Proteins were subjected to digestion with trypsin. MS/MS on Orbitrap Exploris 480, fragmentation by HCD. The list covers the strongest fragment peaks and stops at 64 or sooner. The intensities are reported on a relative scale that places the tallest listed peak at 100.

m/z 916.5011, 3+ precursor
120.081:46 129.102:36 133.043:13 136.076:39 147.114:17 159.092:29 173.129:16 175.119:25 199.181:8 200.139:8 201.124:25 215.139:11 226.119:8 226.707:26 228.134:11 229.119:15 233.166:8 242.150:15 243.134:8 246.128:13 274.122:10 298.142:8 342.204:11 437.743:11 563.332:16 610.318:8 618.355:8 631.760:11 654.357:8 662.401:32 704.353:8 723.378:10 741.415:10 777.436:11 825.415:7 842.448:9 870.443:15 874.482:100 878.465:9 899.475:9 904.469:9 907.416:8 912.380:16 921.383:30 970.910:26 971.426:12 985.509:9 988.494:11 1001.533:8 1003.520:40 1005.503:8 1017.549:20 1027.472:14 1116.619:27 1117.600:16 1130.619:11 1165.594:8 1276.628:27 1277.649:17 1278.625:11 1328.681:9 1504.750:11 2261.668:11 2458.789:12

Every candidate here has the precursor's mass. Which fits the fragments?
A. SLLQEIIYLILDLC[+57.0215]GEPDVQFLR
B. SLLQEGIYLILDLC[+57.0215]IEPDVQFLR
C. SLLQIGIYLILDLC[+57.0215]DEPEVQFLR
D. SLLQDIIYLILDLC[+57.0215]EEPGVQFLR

Answer: B
b and y ions matched in the spectrum: 8 for A, 14 for B, 5 for C and 4 for D.

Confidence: very likely, 90%
Peak assignments:
120.081	imm F
133.043	imm C(cam)
136.076	imm Y
173.129	a2
175.119	y1
200.139	VQ-CO internal
201.124	b2
215.139	IE-CO internal
228.134	VQ internal
229.119	LD internal
242.150	LQ internal
243.134	IE internal
246.128	LC[+57.0215]-CO internal
274.122	LC[+57.0215] internal
342.204	ILD internal
437.743	y7^2
563.332	y4
610.318	b6-H2O
662.401	y5
741.415	b7
777.436	y6
874.482	y7
904.469	b8
985.509	y8-H2O
1003.520	y8
1017.549	b9
1116.619	y9
1276.628	y10
1504.750	y12